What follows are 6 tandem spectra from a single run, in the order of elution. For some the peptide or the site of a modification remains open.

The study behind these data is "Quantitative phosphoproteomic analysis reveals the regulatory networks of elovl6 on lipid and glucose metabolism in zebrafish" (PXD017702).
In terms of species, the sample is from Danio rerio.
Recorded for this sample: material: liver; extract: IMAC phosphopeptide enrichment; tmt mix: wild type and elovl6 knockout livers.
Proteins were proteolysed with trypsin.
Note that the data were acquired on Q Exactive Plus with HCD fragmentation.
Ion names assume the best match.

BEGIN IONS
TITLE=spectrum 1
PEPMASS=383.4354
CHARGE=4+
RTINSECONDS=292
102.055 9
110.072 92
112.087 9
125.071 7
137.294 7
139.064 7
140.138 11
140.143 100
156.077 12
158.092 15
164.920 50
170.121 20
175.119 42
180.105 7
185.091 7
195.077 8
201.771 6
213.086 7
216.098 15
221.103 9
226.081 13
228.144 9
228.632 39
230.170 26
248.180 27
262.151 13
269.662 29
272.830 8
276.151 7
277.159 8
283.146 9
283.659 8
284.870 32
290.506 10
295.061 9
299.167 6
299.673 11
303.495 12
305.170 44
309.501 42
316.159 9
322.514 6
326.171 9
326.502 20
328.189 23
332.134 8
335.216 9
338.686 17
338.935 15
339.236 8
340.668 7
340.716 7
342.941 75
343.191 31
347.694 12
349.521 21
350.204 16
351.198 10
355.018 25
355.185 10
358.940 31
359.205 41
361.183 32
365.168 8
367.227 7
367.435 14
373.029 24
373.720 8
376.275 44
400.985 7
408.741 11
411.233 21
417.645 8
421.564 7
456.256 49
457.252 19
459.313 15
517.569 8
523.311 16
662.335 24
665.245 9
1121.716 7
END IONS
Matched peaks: 110.072 H immonium | 456.256 y4 | 175.119 y1 | 359.205 y3 | 228.632 y4(2+) | 358.940 prec-H3PO4(4+) | 230.170 whole tag | 662.335 y6-H3PO4 | 158.092 y1-NH3 | 367.435 prec-CH4SO(4+) | 262.151 y2 | 303.495 b5(3+) | 112.087 R-NH3 immonium | 339.236 a1 | 180.105 y3(2+) | 367.227 b1
Best hit: [TMT6plex]-HM[Oxidation]TRHS[Phospho]PPSR
Match probability: 0.95

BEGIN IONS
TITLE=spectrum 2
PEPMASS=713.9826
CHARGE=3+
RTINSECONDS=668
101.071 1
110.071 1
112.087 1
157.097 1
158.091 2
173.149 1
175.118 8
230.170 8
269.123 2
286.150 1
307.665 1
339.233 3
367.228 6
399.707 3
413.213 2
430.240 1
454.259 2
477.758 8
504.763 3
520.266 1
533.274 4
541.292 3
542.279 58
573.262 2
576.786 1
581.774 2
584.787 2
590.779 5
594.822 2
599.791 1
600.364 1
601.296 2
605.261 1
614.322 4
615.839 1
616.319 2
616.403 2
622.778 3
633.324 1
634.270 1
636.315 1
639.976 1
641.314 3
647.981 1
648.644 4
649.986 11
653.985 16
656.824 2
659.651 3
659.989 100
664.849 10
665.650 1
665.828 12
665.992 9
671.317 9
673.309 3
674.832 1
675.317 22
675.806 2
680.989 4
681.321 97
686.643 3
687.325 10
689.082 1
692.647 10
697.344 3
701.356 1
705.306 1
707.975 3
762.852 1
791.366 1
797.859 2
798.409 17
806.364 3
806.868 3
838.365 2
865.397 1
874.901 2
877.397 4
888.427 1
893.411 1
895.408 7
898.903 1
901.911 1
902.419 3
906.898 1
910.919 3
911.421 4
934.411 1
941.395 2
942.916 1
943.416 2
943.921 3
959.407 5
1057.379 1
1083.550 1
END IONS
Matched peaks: 681.321 prec-H3PO4(3+) | 542.279 y10(2+) | 798.409 y8 | 692.647 prec-CH4SO(3+) | 175.118 y1 | 230.170 whole tag | 477.758 y9(2+) | 367.228 b1 | 959.407 b7-H3PO4 | 533.274 y10-H2O(2+) | 614.322 y6 | 806.868 b13-H3PO4(2+) | 622.778 b9-H3PO4(2+) | 707.975 prec-H2O(3+) | 697.344 b5-H3PO4 | 541.292 b3 | 339.233 a1 | 673.309 y12(2+) | 641.314 y12-CH4SO(2+) | 399.707 y8(2+) | 838.365 y16-H3PO4(2+) | 454.259 b2 | 158.091 y1-NH3 | 413.213 y4-NH3 | 430.240 y4 | 286.150 int(ER) | 112.087 R-NH3 immonium | 1057.379 b7 | 599.791 y11(2+) | 110.071 H immonium | 701.356 y7 | 898.903 b15-H3PO4(2+) | 307.665 y6(2+) | 1083.550 y10
Best hit: [TMT6plex]-HSSS[Phospho]SM[Oxidation]DERPSPSPSAR
Match probability: 0.50
Next best: [TMT6plex]-HSSSS[Phospho]M[Oxidation]DERPSPSPSAR (0.35); [TMT6plex]-HSS[Phospho]SSM[Oxidation]DERPSPSPSAR (0.10)

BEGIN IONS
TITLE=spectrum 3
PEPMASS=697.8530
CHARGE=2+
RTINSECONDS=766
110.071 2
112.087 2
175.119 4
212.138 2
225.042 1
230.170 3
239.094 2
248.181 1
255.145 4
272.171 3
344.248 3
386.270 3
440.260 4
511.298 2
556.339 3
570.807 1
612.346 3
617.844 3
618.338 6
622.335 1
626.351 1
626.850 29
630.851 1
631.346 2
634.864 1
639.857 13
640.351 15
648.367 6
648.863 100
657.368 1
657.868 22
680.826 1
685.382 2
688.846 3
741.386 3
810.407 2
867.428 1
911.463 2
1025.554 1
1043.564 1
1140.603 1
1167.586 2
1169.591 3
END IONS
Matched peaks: 648.863 prec-H3PO4(2+) | 440.260 y4 | 255.145 y2-NH3 | 175.119 y1 | 556.339 b3-H3PO4 | 688.846 prec-H2O(2+) | 612.346 y6 | 230.170 whole tag | 386.270 b1 | 741.386 y7 | 272.171 y2 | 511.298 y5 | 112.087 R-NH3 immonium | 911.463 y9-H3PO4 | 810.407 y8-H3PO4 | 685.382 b4-H3PO4 | 1025.554 b8-H3PO4
Best hit: [TMT6plex]-RTS[Phospho]ETAPAPR
Match probability: 0.90
Next best: [TMT6plex]-RT[Phospho]SETAPAPR (0.10)

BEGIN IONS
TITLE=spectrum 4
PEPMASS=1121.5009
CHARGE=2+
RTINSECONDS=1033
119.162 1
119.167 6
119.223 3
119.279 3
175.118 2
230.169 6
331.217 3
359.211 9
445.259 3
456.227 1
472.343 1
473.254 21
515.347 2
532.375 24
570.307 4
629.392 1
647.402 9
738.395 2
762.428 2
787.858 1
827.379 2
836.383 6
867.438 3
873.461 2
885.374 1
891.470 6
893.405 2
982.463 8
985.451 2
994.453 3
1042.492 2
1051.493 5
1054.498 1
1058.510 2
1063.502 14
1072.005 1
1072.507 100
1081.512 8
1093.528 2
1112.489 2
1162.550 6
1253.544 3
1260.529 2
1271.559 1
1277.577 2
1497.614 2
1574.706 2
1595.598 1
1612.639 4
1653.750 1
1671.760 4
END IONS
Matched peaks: 1072.507 prec-H3PO4(2+) | 532.375 y2 | 473.254 b2 | 359.211 b1 | 647.402 y3 | 982.463 b7 | 1162.550 y8-H3PO4 | 836.383 y13-H3PO4(2+) | 891.470 y5 | 230.169 whole tag | 1051.493 b8-H3PO4 | 1612.639 b13-H3PO4 | 1671.760 y13-H3PO4 | 570.307 b3 | 445.259 a2 | 1253.544 b10-H3PO4 | 867.438 b6 | 331.217 a1 | 175.118 y1 | 893.405 y14-H3PO4(2+) | 1260.529 y8 | 1497.614 b12-H3PO4 | 1093.528 y7 | 873.461 y5-H2O | 762.428 y4 | 985.451 b14-H3PO4(2+) | 1112.489 prec-H2O(2+) | 515.347 y2-NH3 | 1574.706 y12-H3PO4 | 738.395 b5 | 1277.577 y9-H3PO4 | 456.227 b2-NH3 | 885.374 y13(2+) | 1595.598 b12 | 787.858 y12-H3PO4(2+) | 629.392 y3-H2O
Best hit: [TMT6plex]-ENPPAEDS[Phospho]SDEDDK[TMT6plex]R
Match probability: 0.98

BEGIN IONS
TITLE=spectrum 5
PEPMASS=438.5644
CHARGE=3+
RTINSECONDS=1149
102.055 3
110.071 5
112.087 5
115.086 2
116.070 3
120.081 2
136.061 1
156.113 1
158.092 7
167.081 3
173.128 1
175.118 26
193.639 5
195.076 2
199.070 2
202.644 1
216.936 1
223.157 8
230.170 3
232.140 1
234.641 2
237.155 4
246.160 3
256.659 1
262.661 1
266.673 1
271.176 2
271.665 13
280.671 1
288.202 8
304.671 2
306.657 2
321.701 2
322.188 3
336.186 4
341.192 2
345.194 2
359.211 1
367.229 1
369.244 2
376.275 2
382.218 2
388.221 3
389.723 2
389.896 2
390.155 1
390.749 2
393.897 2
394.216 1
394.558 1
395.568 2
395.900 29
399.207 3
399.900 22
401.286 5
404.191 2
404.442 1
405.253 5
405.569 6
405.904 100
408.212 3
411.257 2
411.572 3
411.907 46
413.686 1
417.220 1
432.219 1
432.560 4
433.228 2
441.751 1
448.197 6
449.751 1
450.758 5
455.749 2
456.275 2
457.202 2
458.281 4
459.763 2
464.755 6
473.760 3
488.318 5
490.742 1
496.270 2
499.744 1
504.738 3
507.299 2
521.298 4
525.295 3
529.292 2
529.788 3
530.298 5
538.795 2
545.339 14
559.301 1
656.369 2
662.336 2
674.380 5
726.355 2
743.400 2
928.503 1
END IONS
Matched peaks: 405.904 prec-H3PO4(3+) | 175.118 y1 | 545.339 y5 | 271.665 b3-H3PO4(2+) | 288.202 y2 | 158.092 y1-NH3 | 464.755 b7-H3PO4(2+) | 448.197 b6-H2O(2+) | 488.318 y4 | 112.087 R-NH3 immonium | 674.380 y6 | 193.639 b1(2+) | 401.286 y3 | 336.186 b4-H3PO4(2+) | 432.560 prec-H2O(3+) | 521.298 b8-H3PO4(2+) | 237.155 b2(2+) | 230.170 whole tag | 408.212 b6-H3PO4(2+) | 504.738 b7-H2O(2+) | 102.055 E immonium | 743.400 y7-H3PO4 | 656.369 y6-H2O | 271.176 y2-NH3 | 456.275 b2-NH3 | 457.202 b6(2+) | 413.686 b5(2+) | 928.503 b7-H3PO4
Best hit: [TMT6plex]-RSS[Phospho]EGSLLR
Match probability: 0.98

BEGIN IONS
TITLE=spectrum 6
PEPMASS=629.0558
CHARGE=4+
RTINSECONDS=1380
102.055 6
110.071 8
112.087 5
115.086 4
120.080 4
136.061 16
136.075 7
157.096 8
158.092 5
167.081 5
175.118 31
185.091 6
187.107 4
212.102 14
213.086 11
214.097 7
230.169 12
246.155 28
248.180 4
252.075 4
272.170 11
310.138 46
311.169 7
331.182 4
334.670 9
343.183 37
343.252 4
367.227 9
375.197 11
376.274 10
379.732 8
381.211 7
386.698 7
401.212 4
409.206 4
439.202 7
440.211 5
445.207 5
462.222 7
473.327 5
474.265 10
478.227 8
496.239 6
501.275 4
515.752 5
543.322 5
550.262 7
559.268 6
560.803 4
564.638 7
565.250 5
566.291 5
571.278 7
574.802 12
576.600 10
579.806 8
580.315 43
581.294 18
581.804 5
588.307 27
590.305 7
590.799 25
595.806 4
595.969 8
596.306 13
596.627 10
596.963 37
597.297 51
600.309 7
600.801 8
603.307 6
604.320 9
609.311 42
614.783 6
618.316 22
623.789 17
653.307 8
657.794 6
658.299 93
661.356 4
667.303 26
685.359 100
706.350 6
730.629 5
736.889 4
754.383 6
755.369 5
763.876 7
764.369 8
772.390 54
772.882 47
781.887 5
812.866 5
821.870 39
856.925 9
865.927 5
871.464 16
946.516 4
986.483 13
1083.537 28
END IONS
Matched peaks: 685.359 y6 | 658.299 b9-H2O(2+) | 772.390 y7 | 772.882 b12-H3PO4(2+) | 310.138 int(PPD) | 821.870 b12(2+) | 343.183 y6(2+) | 175.118 y1 | 1083.537 y10 | 246.155 y2 | 588.307 y5 | 667.303 b9(2+) | 590.799 y11(2+) | 618.316 b9-H3PO4(2+) | 623.789 b8(2+) | 871.464 y8 | 212.102 int(PN) | 986.483 y9 | 230.169 whole tag | 574.802 b8-H3PO4(2+) | 375.197 y3 | 213.086 int(PD) | 474.265 y4 | 334.670 y6-NH3(2+) | 379.732 b4-H3PO4(2+) | 157.096 int(SP-CO) | 571.278 y5-NH3 | 550.262 b7-H2O(2+) | 311.169 int(PNV) | 386.698 y7(2+) | 754.383 y7-H2O | 185.091 int(SP) | 614.783 b8-H2O(2+) | 559.268 b7(2+) | 496.239 int(PPDVS) | 102.055 E immonium | 158.092 y1-NH3 | 440.211 int(PNVE) | 755.369 y7-NH3 | 515.752 b6(2+) | 112.087 R-NH3 immonium | 865.927 b14-H3PO4(2+) | 812.866 b12-H2O(2+) | 167.081 int(SP-H2O) | 445.207 b9(3+) | 409.206 int(PPDV) | 187.107 int(VS) | 120.080 F immonium
Best hit: [TMT6plex]-RRFS[Phospho]SSSESPPDVSPNVEAR
Match probability: 0.80
Next best: [TMT6plex]-RRFSS[Phospho]SSESPPDVSPNVEAR (0.10); [TMT6plex]-RRFSSS[Phospho]SESPPDVSPNVEAR (0.05)